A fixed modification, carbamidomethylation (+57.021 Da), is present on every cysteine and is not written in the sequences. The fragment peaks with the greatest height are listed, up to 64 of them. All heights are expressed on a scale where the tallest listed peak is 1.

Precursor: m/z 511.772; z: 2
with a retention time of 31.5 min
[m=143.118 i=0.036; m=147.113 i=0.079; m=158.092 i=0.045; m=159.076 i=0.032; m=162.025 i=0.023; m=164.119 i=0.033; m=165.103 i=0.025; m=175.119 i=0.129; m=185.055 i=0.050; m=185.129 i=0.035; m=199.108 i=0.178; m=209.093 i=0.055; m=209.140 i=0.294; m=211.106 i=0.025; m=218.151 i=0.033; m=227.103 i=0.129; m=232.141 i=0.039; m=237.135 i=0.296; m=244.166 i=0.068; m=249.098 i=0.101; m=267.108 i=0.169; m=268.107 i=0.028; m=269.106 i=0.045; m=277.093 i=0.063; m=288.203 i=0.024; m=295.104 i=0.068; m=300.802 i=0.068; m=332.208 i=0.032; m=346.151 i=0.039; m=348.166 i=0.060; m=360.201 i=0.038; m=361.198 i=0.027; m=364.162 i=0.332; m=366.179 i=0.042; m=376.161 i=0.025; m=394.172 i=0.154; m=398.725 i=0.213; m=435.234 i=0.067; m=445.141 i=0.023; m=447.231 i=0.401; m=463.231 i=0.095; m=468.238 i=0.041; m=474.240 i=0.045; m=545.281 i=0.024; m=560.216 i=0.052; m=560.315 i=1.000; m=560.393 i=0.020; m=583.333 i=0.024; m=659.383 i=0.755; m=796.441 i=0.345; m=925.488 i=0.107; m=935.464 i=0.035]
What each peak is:
m/z 175.119: y1 +R
m/z 232.141: y2 +G
m/z 360.201: y3 +Q
m/z 447.231: y4 +S
m/z 560.315: y5 +I
m/z 659.383: y6 +V
m/z 796.441: y7 +H
m/z 398.725: y7++
m/z 925.488: y8 +E
m/z 227.103: b2 +PE
m/z 364.162: b3 +H
m/z 463.231: b4 +V
m/z 158.092: y1-NH3
m/z 209.093: b2-H2O
m/z 346.151: b3-H2O
m/z 199.108: a2
m/z 435.234: a4
m/z 209.140: int. HV-CO
m/z 237.135: int. HV
m/z 249.098: int. EH-H2O
m/z 267.108: int. EH
m/z 348.166: int. EHV-H2O
m/z 366.179: int. EHV
Putative peptide: PEHVISQGR
Estimated confidence: near certain, 99%
Modifications: none | Chemical formula: C43H71N15O14 | Share of listed intensity explained: 80% | Bonds covered: 8 of 8 | Protein match: 3-mercaptopyruvate sulfurtransferase (Mpst, P97532) | Location: 285-293 | Neutral mass: 1021.529 Da | Residues whose order the peaks leave open: none

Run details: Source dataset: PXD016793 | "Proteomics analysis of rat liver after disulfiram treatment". Organism of origin: Rattus norvegicus. Sample details: strain: Sprague-Dawley; material: liver; treatment: none (standard diet alone); dose: 0 mg/kg body weight; medium: standard diet; time: 12 weeks. Cleaved with trypsin. Fragment spectra were generated by HCD and measured on Q Exactive.